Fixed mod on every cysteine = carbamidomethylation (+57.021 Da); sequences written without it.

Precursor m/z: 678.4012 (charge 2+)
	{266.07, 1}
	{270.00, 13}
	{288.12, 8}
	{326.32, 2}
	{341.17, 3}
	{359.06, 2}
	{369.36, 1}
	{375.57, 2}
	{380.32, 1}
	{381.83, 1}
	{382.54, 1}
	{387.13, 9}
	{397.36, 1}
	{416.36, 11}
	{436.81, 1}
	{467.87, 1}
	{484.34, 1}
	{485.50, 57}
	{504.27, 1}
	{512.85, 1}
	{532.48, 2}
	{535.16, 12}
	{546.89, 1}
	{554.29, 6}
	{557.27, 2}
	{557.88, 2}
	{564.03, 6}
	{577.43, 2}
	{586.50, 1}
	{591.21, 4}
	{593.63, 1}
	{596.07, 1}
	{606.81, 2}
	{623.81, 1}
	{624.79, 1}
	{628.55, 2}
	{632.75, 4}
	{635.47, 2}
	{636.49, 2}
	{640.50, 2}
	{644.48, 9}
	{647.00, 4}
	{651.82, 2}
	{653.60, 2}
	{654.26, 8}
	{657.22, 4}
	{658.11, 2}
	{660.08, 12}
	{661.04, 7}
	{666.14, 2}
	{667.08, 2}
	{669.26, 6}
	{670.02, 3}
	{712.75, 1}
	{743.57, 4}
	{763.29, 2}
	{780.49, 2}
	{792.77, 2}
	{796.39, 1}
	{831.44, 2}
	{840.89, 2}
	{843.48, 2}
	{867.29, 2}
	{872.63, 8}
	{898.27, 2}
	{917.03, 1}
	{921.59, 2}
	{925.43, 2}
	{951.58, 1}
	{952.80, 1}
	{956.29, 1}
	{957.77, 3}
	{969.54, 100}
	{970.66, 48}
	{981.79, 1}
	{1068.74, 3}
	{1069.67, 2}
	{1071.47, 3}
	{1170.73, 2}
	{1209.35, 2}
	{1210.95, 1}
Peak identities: 969.54 is y8; 485.50 is y8(2+); 970.66 is y8 isotope; 270.00 is b3-18 or y2-18; 535.16 is y9(2+) or b10(2+); 416.36 is y3; 387.13 is b4; 644.48 is y5; 288.12 is b3 or y2; 872.63 is y7; 743.57 is y6
Call: SSLVPEVLDKLR
Match probability: 98%
Mods: none; Calculated monoisotopic mass: 1354.7820 Da; Precursor error: +4.3 ppm; Share of listed intensity explained: 64%; Cleavages seen: 5 of 11; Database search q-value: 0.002; Precursor neutral mass: 1354.788 Da

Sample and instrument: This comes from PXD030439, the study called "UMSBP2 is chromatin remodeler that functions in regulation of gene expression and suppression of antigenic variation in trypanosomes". In terms of species, the sample is from Trypanosoma brucei. Conditions of this sample: material: cell lysate; treatment: affinity pull-down with TbUMSBP2 bait; extract: high-salt eluate, SDS-PAGE gel band, tryptic digest. Proteolysis: trypsin. MS2 spectra: CID, acquired on LTQ Orbitrap. Fragments were measured at unit resolution, so match them within 0.5 m/z.